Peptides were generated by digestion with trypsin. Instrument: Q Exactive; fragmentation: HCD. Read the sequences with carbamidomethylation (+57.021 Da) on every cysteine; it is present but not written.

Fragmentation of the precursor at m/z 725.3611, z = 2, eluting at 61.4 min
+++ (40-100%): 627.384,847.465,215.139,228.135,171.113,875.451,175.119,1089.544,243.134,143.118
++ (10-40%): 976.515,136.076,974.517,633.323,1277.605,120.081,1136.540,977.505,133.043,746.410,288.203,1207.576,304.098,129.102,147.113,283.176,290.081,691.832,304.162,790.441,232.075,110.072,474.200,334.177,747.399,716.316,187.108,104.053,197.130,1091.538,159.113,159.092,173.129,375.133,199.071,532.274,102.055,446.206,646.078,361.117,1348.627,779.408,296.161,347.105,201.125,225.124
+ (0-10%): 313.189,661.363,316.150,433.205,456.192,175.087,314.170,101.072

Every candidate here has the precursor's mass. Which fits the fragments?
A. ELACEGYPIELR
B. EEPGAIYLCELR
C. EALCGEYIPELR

Candidate A: ELACEGYPIELR. Count of matched b and y ions: 11 for A, 2 for B and 8 for C.

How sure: almost certain
What each peak is:
m/z 175.119: y1
m/z 288.203: y2
m/z 627.384: y5
m/z 790.441: y6
m/z 847.465: y7
m/z 976.515: y8
m/z 1136.540: y9
m/z 1207.576: y10
m/z 243.134: b2
m/z 314.170: b3
m/z 474.200: b4
m/z 225.124: b2-H2O
m/z 296.161: b3-H2O
m/z 456.192: b4-H2O
m/z 102.055: a1
m/z 215.139: a2
m/z 446.206: a4
m/z 347.105: internal CEG
m/z 361.117: internal ACE
m/z 133.043: Imm-C(cam)
m/z 136.076: Imm-Y
Likely interfering peptide: VAGMDVELTVEER, charge 2, m/z 724.35; its peaks: b2 171.113, b3 228.135, y2 304.162, y3 433.205, y4 532.274, y5 633.323, y6 746.410, y7 875.451, y8 974.517, y9 1089.544, y11 1277.605